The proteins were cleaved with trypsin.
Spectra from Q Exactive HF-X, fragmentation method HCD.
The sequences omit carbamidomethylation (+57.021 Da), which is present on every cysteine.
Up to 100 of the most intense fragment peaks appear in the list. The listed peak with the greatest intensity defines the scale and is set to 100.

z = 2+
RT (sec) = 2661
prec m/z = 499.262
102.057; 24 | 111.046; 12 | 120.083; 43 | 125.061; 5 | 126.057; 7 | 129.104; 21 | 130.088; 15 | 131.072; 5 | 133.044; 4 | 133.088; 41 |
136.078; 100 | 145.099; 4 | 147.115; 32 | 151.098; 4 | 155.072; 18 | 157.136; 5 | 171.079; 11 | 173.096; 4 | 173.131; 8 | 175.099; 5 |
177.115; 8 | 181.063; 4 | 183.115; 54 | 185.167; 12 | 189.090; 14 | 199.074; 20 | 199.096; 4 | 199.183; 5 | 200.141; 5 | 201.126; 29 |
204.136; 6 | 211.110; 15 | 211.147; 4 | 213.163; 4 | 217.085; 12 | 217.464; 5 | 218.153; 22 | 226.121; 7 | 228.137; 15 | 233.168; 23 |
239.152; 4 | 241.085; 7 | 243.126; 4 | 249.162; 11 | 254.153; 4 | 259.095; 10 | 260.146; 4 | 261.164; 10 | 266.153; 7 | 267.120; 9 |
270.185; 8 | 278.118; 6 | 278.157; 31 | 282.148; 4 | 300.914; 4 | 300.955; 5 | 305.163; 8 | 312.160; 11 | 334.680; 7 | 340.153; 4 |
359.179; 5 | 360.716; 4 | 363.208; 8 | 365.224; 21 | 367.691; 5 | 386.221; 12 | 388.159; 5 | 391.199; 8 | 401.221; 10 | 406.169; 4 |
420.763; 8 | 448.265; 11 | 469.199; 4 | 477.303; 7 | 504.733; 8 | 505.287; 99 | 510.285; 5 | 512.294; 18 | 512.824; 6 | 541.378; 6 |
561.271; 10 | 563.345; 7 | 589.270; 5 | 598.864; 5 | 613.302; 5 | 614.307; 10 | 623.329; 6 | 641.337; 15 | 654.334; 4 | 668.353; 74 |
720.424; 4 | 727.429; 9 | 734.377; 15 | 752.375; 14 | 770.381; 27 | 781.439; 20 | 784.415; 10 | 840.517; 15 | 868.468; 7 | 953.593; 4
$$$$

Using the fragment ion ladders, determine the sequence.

Charge 2+ and m/z 499.262 put the neutral mass of the precursor at 996.509 Da.

Here is the y series, read from the C-terminus and starting from water plus a proton (19.018):
y1 147.115: +128.097 = K
y2 278.157: +131.042 = M
y4 448.265: +170.108 = tentatively A + V, or G + L/I, order unknown
y5 505.287: +57.022 = G
y6 668.353: +163.066 = Y
y7 781.439: +113.086 = L/I
y8 868.468: +87.029 = S
The last y ion falls 129.05 short of MH+, which corresponds to E

Putting the steps together: ESLYG(170.108 Da)MK. This is not a full sequence. L stands for leucine or isoleucine, which have the same mass.

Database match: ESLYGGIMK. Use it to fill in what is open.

170.108 = GI (calculated 170.106)
Calculated mass 996.495 Da; observed 996.509 Da.

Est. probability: 99%
Explained peaks: y1 147.12 | y2 278.16 | y4 448.27 | y5 505.29 | y6 668.35 | y6²⁺ 334.68 | y7 781.44 | y8 868.47 | b2 217.09 | y1-H2O 129.10 | y1-NH3 130.09 | y2-H2O 260.15 | b2-H2O 199.07 | b3-H2O 312.16 | b6-H2O 589.27 | a1 102.06 | a2 189.09 | internal GGI 228.14 | internal YGG 278.12 | internal GGIM 359.18 | Imm-Y 136.08